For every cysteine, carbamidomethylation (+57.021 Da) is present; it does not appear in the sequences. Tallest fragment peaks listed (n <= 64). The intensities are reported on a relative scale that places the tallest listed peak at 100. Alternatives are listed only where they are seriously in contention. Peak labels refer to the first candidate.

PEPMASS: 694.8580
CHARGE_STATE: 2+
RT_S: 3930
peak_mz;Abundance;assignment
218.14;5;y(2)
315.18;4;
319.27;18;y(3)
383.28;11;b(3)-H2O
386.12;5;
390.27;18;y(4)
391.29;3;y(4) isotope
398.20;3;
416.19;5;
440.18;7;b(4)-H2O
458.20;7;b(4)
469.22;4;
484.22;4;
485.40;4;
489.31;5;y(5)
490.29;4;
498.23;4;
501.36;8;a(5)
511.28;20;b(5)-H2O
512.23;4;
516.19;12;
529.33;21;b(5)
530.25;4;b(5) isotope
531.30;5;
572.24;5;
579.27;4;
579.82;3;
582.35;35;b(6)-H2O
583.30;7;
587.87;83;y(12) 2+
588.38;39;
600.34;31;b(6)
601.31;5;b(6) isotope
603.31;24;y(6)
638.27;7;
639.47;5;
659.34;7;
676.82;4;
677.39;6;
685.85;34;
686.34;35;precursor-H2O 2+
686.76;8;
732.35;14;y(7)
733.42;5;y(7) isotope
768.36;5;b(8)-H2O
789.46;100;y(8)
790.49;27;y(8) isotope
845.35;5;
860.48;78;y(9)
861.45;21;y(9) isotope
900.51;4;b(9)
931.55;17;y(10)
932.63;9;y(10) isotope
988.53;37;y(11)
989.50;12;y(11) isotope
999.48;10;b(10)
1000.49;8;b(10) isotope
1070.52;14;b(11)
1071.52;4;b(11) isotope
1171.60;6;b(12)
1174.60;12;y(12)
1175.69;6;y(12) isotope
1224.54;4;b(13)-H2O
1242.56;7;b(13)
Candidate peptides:
  LTWGAAGENVATAK 0.99
Modified residues: none
Chemical formula: C61H97N17O20
Calculated monoisotopic mass: 1387.7096 Da
Bond coverage: 12 of 13
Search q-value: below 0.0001
Source protein: Mitochondrial import receptor subunit TOM40 (AB1Y20_011038, A0AB34INE8)
Protein's organism: Prymnesium parvum
Observed mass: 1387.701 Da

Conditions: Sample from Prymnesium parvum. The sample: strain: 12B1; material: lyophilized cell pellet; extract: tryptic peptides (urea/SDS lysate). Cleavage enzyme: trypsin. Mass spectrometer: Orbitrap Fusion. Fragmentation method: CID. Fragments were measured at unit resolution, so match them within 0.5 m/z.